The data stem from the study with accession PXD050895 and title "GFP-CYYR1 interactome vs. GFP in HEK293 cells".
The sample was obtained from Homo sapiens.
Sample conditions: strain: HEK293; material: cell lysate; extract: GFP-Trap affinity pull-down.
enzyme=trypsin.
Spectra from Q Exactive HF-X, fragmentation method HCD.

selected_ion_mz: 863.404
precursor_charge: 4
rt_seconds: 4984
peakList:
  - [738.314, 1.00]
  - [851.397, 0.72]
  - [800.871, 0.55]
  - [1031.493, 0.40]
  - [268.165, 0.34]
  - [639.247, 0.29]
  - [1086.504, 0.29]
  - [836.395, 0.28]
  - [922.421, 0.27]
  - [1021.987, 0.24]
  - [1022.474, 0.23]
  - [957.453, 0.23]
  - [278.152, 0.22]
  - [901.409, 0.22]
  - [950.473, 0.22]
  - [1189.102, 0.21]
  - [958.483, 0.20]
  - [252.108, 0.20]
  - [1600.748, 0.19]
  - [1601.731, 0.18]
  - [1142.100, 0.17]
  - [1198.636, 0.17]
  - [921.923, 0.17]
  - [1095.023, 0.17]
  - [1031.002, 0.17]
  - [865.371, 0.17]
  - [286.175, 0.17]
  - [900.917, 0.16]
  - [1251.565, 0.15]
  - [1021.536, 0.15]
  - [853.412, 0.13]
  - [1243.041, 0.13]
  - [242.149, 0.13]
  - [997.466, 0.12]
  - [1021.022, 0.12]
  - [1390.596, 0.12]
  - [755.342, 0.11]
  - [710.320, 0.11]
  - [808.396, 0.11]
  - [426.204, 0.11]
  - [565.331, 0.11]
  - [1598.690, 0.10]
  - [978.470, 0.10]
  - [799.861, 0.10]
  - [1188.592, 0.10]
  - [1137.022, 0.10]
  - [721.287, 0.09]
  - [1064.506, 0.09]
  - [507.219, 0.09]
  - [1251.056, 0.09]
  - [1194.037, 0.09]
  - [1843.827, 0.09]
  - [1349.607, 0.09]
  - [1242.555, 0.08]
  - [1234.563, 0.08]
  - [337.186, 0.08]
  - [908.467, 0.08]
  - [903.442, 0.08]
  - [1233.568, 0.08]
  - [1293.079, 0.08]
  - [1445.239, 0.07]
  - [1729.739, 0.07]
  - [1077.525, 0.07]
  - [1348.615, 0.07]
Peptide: NHSEGGGVIVNNTESILMSYDHVELTFNDMK [99%]
Formula: C147H228N40O52S2; Intensity explained: 49%; Cleavages seen: 18 of 30; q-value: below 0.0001; From protein: WW domain-binding protein 2 (WBP2, Q969T9); Position in protein: 6-36; Taxon: Homo sapiens; Residues whose order the peaks leave open: N1-H2, S3-G7, S19-Y20, D21-V23, E24-L25, T26-F27, N28-D29, M30-K31
Labelled peaks: b8 (738.314), b9 (851.397), b7 (639.247), y18^2 (1086.504), y15^2+i (922.421), y17^2 (1021.987), y2 (278.152), b10 (950.473), b2 (252.108), y15^2 (921.923), y14^2 (865.371), y21^2+i (1251.565), y8 (997.466), y6 (755.342), a8 (710.320), b9^2 (426.204), y13 (1598.690), y16^2 (978.470), y13^2 (799.861), y19^2 (1137.022), b8-NH3 (721.287), b11 (1064.506), y4 (507.219), y21^2 (1251.056), y20^2 (1194.037), y11+i (1349.607), y21-NH3^2 (1242.555), y14 (1729.739), y11 (1348.615)